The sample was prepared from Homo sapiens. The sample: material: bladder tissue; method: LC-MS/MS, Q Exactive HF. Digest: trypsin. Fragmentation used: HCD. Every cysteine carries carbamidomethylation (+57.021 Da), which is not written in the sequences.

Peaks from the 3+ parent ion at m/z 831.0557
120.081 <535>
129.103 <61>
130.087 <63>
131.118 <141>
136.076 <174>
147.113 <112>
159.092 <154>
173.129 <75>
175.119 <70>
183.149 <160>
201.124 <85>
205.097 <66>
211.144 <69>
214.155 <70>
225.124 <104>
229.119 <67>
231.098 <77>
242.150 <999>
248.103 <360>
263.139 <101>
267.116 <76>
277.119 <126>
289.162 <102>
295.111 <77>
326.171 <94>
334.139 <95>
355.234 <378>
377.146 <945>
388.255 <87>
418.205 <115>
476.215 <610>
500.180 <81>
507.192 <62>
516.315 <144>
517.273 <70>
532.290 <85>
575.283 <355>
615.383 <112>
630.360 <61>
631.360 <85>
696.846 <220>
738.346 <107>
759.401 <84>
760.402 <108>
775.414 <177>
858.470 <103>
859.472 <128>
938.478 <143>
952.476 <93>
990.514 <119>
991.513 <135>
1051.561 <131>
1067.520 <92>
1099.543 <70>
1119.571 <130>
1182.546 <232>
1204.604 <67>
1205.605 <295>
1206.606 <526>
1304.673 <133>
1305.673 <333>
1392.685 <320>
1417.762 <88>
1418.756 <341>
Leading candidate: [Carbamyl]-GFEVVYMTEPIDEYCVQQLK
P(correct): 99%
Alternatives: none
Mods: carbamylation on the N-terminus
Neutral mass: 2490.145 Da
Residues the ladder does not order: G1-F2, M7-E9, P10-I11, Q18-L19
Fragment matches: 120.081 [immonium F], 129.103 [y1-H2O], 130.087 [y1-NH3], 136.076 [immonium Y], 147.113 [y1], 183.149 [internal PI-CO], 201.124 [internal EV-CO], 211.144 [internal PI], 214.155 [internal QL-CO], 229.119 [internal EV], 231.098 [internal TE], 242.150 [internal QL], 248.103 [b2], 263.139 [internal VY], 267.116 [internal YM-CO], 277.119 [internal FE], 295.111 [internal YM], 326.171 [internal PID], 377.146 [b3], 388.255 [y3], 476.215 [b4], 516.315 [y4], 575.283 [b5], 615.383 [y5], 696.846 [y11++], 738.346 [b6], 775.414 [y6], 938.478 [y7], 1067.520 [y8], 1182.546 [y9], 1392.685 [y11]